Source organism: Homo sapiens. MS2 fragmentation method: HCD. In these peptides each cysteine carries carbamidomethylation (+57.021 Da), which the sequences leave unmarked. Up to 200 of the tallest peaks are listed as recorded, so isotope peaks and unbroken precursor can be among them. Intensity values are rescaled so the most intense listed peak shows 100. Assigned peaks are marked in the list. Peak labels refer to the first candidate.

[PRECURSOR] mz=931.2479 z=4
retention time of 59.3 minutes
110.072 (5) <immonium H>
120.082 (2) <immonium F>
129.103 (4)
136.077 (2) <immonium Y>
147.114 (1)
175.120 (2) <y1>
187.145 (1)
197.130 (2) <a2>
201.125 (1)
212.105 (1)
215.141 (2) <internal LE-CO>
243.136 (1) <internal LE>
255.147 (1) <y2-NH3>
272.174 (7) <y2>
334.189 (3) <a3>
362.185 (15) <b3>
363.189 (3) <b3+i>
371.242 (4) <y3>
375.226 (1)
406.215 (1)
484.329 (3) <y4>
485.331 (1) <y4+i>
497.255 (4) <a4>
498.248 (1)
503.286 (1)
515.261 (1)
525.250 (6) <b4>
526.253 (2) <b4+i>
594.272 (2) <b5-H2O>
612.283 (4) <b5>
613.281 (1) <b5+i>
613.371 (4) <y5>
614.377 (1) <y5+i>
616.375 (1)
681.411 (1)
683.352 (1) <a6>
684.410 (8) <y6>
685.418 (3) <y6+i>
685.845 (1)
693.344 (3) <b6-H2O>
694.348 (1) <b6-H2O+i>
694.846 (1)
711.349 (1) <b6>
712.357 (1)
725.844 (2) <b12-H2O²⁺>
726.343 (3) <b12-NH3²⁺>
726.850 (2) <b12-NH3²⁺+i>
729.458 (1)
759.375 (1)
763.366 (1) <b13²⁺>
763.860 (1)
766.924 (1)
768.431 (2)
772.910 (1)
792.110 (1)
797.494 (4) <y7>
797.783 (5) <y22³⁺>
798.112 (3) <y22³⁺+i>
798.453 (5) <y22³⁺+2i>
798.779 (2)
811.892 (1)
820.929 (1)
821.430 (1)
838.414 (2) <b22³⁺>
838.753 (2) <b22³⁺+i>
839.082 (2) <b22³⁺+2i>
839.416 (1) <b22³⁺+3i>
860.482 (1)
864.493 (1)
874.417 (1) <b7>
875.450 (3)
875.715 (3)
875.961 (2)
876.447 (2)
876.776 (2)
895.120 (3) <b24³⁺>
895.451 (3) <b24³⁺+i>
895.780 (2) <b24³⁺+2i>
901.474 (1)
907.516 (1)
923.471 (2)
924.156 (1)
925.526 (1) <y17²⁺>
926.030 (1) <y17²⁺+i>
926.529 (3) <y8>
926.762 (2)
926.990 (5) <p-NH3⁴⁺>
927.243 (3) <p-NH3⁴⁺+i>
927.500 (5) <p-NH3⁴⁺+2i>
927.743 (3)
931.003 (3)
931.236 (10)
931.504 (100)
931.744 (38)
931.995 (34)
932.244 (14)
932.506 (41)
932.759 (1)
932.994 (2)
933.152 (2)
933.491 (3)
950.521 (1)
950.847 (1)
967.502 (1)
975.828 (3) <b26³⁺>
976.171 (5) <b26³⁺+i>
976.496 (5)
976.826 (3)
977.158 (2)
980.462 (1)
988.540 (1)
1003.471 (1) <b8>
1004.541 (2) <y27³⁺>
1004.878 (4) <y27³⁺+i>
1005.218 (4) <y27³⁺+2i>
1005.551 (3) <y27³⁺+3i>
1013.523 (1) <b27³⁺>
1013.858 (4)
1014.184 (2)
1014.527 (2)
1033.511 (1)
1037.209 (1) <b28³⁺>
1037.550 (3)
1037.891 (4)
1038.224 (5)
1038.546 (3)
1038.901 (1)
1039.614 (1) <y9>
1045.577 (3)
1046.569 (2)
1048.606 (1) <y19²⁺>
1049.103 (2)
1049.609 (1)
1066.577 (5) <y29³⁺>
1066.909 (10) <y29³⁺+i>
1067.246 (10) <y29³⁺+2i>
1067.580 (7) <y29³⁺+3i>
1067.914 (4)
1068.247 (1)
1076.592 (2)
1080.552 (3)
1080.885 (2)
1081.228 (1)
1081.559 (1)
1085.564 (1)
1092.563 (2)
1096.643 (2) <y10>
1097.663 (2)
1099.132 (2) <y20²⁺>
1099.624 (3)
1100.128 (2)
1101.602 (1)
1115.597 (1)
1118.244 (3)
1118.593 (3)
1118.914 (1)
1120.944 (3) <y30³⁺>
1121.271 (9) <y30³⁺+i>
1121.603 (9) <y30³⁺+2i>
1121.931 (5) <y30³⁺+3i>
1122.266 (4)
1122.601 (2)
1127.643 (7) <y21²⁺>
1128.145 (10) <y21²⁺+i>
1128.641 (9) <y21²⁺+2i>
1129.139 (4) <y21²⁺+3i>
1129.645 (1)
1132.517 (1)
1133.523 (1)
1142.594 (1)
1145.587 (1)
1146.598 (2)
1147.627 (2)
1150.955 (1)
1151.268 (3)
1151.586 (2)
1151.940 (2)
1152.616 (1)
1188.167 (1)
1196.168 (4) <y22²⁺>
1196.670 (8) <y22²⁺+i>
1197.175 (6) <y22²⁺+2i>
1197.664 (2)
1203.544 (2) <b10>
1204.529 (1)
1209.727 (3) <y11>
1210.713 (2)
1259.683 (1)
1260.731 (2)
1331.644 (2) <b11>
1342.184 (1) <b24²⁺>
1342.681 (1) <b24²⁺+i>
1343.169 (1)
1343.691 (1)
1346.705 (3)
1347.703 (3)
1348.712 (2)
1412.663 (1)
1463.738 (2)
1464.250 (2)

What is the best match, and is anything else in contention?
[-17.0265]-QLHYSVYEEAKHGTFVGRIAQDLGLELAELVPR
Match probability: 0.99

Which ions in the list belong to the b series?
b3, b4, b5, b6, b7, b8, b10, b11, b13, b22, b24, b26, b27 and b28.

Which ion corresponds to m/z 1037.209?
That's b28³⁺ at m/z 1037.209, in other words the first 28 residues (QLHYSVYEEAKHGTFVGRIAQDLGLELA), charge 3+.

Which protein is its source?
Protocadherin alpha-12 (PCDHA12, Q9UN75), residues 30 to 62.